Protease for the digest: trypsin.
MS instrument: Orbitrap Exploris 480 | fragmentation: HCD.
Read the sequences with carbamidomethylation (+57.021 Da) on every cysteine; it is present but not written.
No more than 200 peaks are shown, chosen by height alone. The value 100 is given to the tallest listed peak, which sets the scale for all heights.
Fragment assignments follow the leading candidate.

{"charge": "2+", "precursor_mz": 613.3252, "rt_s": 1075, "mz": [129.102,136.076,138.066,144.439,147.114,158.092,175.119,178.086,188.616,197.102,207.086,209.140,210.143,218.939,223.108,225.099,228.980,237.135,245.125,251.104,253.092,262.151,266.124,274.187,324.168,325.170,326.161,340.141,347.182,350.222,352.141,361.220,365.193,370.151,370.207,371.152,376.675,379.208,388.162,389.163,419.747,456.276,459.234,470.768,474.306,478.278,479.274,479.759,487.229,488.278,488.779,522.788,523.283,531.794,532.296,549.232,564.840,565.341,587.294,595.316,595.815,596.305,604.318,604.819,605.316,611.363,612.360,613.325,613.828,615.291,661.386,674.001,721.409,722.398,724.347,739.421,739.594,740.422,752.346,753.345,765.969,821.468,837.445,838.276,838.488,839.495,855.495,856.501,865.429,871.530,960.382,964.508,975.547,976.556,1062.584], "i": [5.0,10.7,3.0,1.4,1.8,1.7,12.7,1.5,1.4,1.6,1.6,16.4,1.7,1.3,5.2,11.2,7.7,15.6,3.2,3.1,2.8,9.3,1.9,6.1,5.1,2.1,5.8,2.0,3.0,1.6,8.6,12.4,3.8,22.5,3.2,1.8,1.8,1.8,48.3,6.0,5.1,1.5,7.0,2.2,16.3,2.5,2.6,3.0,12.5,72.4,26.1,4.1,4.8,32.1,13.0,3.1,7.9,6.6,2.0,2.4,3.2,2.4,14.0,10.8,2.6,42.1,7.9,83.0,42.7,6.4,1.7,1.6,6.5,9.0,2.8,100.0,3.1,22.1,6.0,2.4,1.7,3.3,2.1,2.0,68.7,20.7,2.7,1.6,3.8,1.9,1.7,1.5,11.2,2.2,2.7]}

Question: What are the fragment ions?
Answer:
y6	739.421
p^2	613.325
y8^2	488.278
y7	838.488
b3	388.162
p^2 isotope	613.828
y5	611.363
y9^2	531.794
y8^2 isotope	488.779
b3-H2O	370.151
y6 isotope	740.422
y7 isotope	839.495
int. HV-CO	209.140
y4	474.306
int. HV	237.135
p-H2O^2	604.318
y9^2 isotope	532.296
y1	175.119
b4	487.229
y3	361.220
int. SH	225.099
y8	975.547
p-H2O^2 isotope	604.819
Imm-Y	136.076
y2	262.151
y6-NH3	722.398
y5 isotope	612.360
a4	459.234
y6-H2O	721.409
b5	615.291
b6	752.346
b3 isotope	389.163
a2	223.108
int. SHV	324.168
y7^2	419.747
y9-NH3^2	523.283
y9-H2O^2	522.788
int. HVQ	365.193
b7	865.429
y7-NH3	821.468
y2-NH3	245.125
b2	251.104
y8-NH3^2	479.759
y9	1062.584
y8-H2O^2	479.274
p-H2O^2 2nd isotope	605.316
int. VQHI	478.278
b6 isotope	753.345
y8 isotope	976.556
int. SHV isotope	325.170
a5	587.294
int. QH	266.124
b3-H2O isotope	371.152
int. QHI	379.208
b6^2	376.675
int. HV-CO isotope	210.143
y1-NH3	158.092
int. SH-CO	197.102
int. HIV	350.222
int. SH-H2O	207.086
b8	964.508

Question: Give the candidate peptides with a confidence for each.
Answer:
1. YSHVQHIVSR - near certain